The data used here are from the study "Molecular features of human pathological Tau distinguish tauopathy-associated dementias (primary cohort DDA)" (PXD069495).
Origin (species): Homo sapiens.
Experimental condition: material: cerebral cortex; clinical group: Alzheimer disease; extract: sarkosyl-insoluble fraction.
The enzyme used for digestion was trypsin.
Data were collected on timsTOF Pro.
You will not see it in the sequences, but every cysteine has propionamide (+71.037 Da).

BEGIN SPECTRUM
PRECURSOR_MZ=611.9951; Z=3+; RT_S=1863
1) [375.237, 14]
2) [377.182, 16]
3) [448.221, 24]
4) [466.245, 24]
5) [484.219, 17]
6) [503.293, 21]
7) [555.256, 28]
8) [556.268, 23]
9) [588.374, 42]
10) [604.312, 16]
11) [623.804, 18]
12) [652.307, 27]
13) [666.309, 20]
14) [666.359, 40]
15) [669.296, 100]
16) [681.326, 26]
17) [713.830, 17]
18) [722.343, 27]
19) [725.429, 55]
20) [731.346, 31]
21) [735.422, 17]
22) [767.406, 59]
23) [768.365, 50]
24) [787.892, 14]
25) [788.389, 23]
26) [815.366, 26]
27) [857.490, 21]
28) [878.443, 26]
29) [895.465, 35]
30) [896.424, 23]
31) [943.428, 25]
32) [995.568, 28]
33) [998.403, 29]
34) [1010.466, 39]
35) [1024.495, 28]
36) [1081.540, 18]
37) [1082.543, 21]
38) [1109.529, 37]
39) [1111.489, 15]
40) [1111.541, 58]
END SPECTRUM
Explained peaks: [(588.374, "y6"), (725.429, "y7 +H"), (995.568, "y10 +GNV"), (484.219, "b4"), (555.256, "b5 +A"), (669.296, "b6 +N"), (768.365, "b7 +V"), (896.424, "b9 +AG"), (1010.466, "b10 +N"), (1109.529, "b11 +V"), (623.804, "b12(2+) +H"), (652.307, "b13(2+) +G"), (731.346, "b15(2+) +GT"), (787.892, "b16(2+) +I"), (722.343, "b15-H2O(2+)"), (1081.540, "a11"), (788.389, "b16(2+) 13C"), (1082.543, "a11 13C")]
Rank 1: RPDDANVAGNVHGGTILK (99%)
Modifications: none
Chemical formula: C77H128N26O26
Theoretical neutral mass: 1832.9493 Da
Error: +7.7 ppm
Matched intensity: 51%
Bond coverage: 12 of 17
Species: Homo sapiens
Precursor neutral mass: 1832.963 Da